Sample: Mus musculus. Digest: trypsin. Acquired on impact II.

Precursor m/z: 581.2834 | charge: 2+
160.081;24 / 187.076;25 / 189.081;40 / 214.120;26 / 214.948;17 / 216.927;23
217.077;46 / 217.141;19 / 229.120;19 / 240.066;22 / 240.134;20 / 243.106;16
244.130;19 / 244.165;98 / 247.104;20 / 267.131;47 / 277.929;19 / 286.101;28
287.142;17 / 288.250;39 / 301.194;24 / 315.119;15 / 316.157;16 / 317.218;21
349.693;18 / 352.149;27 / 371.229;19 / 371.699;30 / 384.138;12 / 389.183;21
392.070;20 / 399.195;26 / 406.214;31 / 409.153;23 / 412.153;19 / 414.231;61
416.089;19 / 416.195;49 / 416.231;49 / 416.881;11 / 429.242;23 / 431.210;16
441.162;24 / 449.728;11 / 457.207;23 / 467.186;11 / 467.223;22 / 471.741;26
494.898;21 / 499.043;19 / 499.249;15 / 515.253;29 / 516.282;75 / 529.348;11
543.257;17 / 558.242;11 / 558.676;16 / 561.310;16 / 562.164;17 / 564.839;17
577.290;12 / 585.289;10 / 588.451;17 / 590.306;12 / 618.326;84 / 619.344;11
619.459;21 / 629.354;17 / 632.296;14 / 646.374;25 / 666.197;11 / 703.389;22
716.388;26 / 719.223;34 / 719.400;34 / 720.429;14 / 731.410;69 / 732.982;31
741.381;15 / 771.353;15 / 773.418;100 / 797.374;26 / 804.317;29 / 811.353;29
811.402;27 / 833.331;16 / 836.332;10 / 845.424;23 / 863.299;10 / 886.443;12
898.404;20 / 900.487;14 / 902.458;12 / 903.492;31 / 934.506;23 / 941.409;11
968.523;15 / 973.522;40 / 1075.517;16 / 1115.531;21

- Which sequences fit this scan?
  SDWGSLSGQPK
Est. probability: 99%

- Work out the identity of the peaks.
  244.165 y2+
349.693 y7-H2O++
429.242 y4+
471.741 y9-NH3++
499.249 y5-NH3+
516.282 y5+
629.354 y6+
716.388 y7+
773.418 y8+